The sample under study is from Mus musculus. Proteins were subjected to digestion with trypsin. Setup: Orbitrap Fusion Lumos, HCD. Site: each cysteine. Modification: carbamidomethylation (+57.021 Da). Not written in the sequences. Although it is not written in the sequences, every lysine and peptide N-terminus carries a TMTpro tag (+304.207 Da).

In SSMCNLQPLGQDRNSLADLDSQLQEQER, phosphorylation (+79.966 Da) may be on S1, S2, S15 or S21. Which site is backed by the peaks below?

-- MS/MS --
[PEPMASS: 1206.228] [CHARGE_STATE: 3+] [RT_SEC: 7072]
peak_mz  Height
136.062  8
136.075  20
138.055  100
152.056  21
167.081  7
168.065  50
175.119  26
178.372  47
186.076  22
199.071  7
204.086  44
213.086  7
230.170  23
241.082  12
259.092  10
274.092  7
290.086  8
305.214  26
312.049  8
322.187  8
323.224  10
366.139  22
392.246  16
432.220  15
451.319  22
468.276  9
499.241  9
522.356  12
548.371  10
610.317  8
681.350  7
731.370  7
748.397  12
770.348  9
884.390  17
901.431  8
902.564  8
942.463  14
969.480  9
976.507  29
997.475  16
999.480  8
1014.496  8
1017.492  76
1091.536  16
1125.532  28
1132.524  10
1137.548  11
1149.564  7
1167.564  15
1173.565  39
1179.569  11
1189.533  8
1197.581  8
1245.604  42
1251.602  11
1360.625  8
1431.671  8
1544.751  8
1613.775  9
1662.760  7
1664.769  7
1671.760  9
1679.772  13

Position of the modification: S15. Written out: SSMCNLQPLGQDRNS[Phospho]LADLDSQLQEQER. Ion(s) y_8+ at 1017.492, y_9+ at 1132.524 and y_10+ at 1245.604: match for S15, no match for S21. Fits S15, not S2: b_5+ at 884.390, b_6+ at 997.475 and b_7+ at 1125.532. Ion(s) b_5+ at 884.390, b_6+ at 997.475 and b_7+ at 1125.532: match for S15, no match for S1.

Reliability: confident, 99%
Assignments: 175.119 y_1+, 305.214 whole tag, 392.246 b_1+, 432.220 y_3+, 610.317 b_3+, 770.348 b_4+, 884.390 b_5+, 942.463 y_16-H3PO4++, 969.480 a_6+, 997.475 b_6+, 999.480 y_8-H2O+, 1017.492 y_8+, 1125.532 b_7+, 1132.524 y_9+, 1137.548 b_18-H3PO4++, 1173.565 precursor-H3PO4+++, 1189.533 y_20-NH3++, 1197.581 y_21-H3PO4++, 1245.604 y_10+, 1251.602 b_20-H3PO4++, 1360.625 y_11+, 1431.671 y_12+, 1544.751 y_13+, 1613.775 y_14-H3PO4+